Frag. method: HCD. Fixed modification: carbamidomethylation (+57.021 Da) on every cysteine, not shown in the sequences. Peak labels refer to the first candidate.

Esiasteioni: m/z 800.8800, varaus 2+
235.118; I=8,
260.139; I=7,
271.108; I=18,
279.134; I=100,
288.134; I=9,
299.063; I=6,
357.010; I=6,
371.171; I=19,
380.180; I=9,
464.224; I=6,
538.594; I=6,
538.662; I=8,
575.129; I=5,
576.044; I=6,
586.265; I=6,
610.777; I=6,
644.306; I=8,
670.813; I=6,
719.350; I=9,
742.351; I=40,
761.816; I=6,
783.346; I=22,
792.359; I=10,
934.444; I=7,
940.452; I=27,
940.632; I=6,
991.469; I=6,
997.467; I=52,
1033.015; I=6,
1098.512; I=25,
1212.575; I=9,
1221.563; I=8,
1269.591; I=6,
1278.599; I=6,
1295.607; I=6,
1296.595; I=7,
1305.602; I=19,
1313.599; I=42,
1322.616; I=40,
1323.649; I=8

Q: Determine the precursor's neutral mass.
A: Taking the proton mass 1.00728 off the m/z and then multiplying by 2 gives 1599.745 Da.

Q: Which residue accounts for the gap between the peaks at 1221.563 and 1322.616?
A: Measured gap 101.053 versus residue mass 101.048: a match to threonine (T).

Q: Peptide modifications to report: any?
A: No reportable modification.

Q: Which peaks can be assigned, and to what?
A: y2 (279.134); y3 (380.180); y6 (742.351); y8 (940.452); y9 (997.467); y10 (1098.512); y11 (1212.575); y12 (1313.599); b2 (288.134); b11 (1221.563); b12 (1322.616); y12-H2O (1295.607); y12-NH3 (1296.595); b3-H2O (371.171); b5-H2O (586.265); b12-NH3 (1305.602); a2 (260.139); prec-NH3++ (792.359); internal-PH (235.118); internal-TPHQ (464.224)

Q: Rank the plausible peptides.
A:
1. WTTNTGPTPHQTPY - 99%

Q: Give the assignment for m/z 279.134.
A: That peak, m/z 279.134, is y2: the last 2 residues (PY), charge 1+.